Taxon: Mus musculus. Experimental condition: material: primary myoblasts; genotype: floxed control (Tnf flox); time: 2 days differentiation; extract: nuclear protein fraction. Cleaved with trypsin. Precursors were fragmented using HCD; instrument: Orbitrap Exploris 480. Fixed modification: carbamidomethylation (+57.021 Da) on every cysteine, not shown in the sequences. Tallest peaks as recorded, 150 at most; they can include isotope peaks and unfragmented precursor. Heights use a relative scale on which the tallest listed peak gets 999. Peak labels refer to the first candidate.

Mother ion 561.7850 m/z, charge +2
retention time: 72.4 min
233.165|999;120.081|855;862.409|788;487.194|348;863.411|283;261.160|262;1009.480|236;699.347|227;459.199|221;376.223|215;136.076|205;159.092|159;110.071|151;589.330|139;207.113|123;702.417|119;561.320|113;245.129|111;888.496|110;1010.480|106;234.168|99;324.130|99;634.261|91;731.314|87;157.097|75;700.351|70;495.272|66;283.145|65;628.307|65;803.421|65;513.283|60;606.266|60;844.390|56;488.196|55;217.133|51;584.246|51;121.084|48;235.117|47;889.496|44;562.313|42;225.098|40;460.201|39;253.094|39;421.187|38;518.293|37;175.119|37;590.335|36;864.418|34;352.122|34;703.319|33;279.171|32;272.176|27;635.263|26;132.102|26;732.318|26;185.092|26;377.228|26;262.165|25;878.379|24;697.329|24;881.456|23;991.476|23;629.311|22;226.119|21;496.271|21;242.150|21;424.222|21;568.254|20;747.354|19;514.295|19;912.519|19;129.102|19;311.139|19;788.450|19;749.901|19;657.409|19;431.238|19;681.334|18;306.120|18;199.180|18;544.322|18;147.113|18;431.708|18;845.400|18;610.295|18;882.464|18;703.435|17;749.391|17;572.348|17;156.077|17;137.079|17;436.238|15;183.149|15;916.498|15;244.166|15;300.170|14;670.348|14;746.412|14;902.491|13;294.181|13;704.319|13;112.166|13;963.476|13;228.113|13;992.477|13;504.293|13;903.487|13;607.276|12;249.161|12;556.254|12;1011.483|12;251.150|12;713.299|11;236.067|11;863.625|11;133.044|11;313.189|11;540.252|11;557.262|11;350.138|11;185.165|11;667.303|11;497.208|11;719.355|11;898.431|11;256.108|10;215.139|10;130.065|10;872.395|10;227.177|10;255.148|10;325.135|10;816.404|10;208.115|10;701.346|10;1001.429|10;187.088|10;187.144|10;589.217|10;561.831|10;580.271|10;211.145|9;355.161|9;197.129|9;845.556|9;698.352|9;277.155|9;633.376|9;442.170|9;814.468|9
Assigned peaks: 132.102: y1, 279.171: y2, 376.223: y3, 513.283: y4, 628.307: y5, 699.347: y6, 862.409: y7, 431.708: y7^2+, 1009.480: y8, 261.160: b2, 424.222: b3, 610.295: b5, 747.354: b6, 844.390: b7, 991.476: b8, 495.272: y4-18, 681.334: y6-18, 233.165: a2, 719.355: a6, 816.404: a7, 963.476: a8, 217.133: PF-28 internal, 225.098: DH-28 internal, 235.117: HP internal, 245.129: PF internal, 253.094: DH internal, 283.145: FY-28 internal, 311.139: FY internal, 324.130: ADH internal, 421.187: ADHP internal, 487.194: YADH internal, 110.071: Imm-H, 120.081: Imm-F, 136.076: Imm-Y, 121.084: Imm-F isotope, 137.079: Imm-Y isotope, 234.168: a2 isotope, 262.165: b2 isotope, 325.135: ADH internal isotope, 377.228: y3 isotope, 488.196: YADH internal isotope, 496.271: y4-18 isotope, 629.311: y5 isotope, 700.351: y6 isotope, 845.400: b7 isotope, 863.411: y7 isotope, 864.418: y7 2nd isotope, 992.477: b8 isotope, 1010.480: y8 isotope, 1011.483: y8 2nd isotope
Possible identities:
  LFYADHPFI 0.99
Modifications: none
Monoisotopic mass: 1121.5546 Da
Precursor error: +0.8 ppm
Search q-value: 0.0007
Protein match: Serpin H1 (Serpinh1, P19324)
Cleavage: one end was not made by the enzyme